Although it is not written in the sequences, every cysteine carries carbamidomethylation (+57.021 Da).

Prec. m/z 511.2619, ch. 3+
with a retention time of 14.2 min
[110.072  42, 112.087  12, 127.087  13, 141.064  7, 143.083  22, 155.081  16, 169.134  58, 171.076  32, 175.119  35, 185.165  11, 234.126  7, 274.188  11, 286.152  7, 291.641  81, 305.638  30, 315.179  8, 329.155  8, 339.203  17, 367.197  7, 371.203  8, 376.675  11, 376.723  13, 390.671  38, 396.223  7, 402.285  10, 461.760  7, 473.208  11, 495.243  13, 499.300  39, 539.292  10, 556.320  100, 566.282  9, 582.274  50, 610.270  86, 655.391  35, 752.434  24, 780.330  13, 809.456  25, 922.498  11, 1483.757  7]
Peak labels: y1 +R 175.119 | y2 +V 274.188 | y5 +PAG 499.300 | y6 +G 556.320 | y7 +V 655.391 | y8 +P 752.434 | y8++ 376.723 | y9 +G 809.456 | y10 +P[Oxidation] 922.498 | y10++ 461.760 | b3 +DGR 329.155 | b5 +SG 473.208 | b6 +H 610.270 | b6++ 305.638 | b8 +P[Oxidation]G 780.330 | b8++ 390.671 | y6-NH3 539.292 | a6 582.274 | internal GP-CO 127.087 | internal GP 155.081 | internal P[Oxidation]G 171.076 | internal P[Oxidation]GPV 367.197 | immonium H 110.072 | immonium R-NH3 112.087
Top hit: DGRSGHP[Oxidation]GPVGPAGVR (0.90)
Mods: oxidation on P7
Molecular formula: C63H102N24O21
Calculated monoisotopic mass: 1530.7651 Da
Backbone bonds with an ion: 10 of 15

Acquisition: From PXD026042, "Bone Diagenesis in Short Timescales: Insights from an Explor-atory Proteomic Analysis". Material from Rattus rattus was analysed. Digest: trypsin. Which instrument? Q Exactive HF.